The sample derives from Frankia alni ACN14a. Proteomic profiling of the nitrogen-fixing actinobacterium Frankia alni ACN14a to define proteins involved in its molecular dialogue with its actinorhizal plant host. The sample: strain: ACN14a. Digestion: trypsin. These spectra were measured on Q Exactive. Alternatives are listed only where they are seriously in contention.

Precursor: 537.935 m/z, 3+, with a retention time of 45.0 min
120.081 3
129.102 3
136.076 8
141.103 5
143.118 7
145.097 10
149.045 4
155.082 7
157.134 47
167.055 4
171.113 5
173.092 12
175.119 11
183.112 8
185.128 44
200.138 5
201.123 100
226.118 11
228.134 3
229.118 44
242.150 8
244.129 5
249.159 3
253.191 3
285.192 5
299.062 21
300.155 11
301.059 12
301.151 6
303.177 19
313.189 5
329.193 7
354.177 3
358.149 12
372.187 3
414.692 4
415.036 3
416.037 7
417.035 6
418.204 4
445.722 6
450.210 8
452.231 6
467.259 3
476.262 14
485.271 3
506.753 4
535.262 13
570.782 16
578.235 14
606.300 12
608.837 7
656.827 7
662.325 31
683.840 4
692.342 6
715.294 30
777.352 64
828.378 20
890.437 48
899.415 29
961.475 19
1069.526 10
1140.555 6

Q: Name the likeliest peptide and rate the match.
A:
1. DLATAAGIALHC(cam)DGAR (0.99)

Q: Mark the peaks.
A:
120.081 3 unknown
129.102 3 unknown
136.076 8 unknown
141.103 5 unknown
143.118 7 int(GI-CO)
145.097 10 int(AT-CO)
149.045 4 unknown
155.082 7 int(AT-H2O)
157.134 47 unknown
167.055 4 unknown
171.113 5 int(GI)
173.092 12 int(AT)
175.119 11 y1
183.112 8 unknown
185.128 44 unknown
200.138 5 unknown
201.123 100 a2
226.118 11 int(ATA-H2O)
228.134 3 unknown
229.118 44 b2
242.150 8 int(AGI)
244.129 5 int(ATA)
249.159 3 unknown
253.191 3 unknown
285.192 5 unknown
299.062 21 unknown
300.155 11 b3
301.059 12 unknown
301.151 6 int(TAAG)
303.177 19 y3
313.189 5 int(AAGI)
329.193 7 unknown
354.177 3 unknown
358.149 12 y6++
372.187 3 unknown
414.692 4 y7++
415.036 3 unknown
416.037 7 unknown
417.035 6 unknown
418.204 4 y4
445.722 6 unknown
450.210 8 y8++
452.231 6 unknown
467.259 3 unknown
476.262 14 unknown
485.271 3 unknown
506.753 4 y9++
535.262 13 y10++
570.782 16 y11++
578.235 14 y5
606.300 12 y12++
608.837 7 unknown
656.827 7 y13++
662.325 31 unknown
683.840 4 unknown
692.342 6 y14++
715.294 30 y6
777.352 64 unknown
828.378 20 y7
890.437 48 unknown
899.415 29 y8
961.475 19 unknown
1069.526 10 y10
1140.555 6 y11
Further peaks fit a co-eluting peptide: LALDGEFGPR (2+, m/z 537.78): 185.128 [b2], 329.193 [y3], 476.262 [y4], 662.325 [y6], 777.352 [y7], 890.437 [y8], 961.475 [y9]